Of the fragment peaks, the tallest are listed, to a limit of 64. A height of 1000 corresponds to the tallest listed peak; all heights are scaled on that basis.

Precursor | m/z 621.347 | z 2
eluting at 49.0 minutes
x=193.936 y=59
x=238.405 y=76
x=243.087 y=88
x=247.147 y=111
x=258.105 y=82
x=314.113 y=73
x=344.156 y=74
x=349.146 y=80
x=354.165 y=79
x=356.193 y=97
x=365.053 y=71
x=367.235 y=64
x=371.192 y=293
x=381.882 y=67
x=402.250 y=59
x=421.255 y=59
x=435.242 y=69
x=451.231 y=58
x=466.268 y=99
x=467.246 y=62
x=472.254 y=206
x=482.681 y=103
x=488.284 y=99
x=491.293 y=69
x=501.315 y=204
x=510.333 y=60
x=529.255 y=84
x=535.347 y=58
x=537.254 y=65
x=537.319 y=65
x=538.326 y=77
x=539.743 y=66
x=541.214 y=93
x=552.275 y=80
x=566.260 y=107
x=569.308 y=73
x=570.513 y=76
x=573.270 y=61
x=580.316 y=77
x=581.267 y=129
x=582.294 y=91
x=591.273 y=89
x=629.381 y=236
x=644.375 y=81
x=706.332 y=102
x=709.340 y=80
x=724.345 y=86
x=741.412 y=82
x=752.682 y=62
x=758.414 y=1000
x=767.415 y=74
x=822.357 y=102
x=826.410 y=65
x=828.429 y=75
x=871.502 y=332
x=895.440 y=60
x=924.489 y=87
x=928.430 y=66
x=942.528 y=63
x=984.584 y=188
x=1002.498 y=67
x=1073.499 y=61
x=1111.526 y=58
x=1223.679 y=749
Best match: QEILEQVLNR
P(correct): 0.99
Modified residues: none
Molecular formula: C53H92N16O18
Calculated mass: 1240.6776 Da
Matched intensity: 36%
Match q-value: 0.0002
Protein match: Fanconi anemia group I protein (FANCI, Q9NVI1)
Taxon: Homo sapiens
Neutral mass: 1240.679 Da
Marked peaks: 402.25 y3 +LNR | 501.32 y4 +V | 629.38 y5 +Q | 758.41 y6 +E | 871.50 y7 +L | 984.58 y8 +I | 258.11 b2 +QE | 371.19 b3 +I | 354.17 b3-NH3 | 466.27 b4-H2O | 467.25 b4-NH3 | 724.35 b6-NH3

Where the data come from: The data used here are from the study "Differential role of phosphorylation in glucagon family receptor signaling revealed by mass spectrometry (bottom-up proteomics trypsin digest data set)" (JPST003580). Material from Homo sapiens was analysed. The sample: strain: FreeStyle 293-F; material: cells; treatment: vehicle (DMSO); time: 10 min. Proteolytic enzyme: trypsin.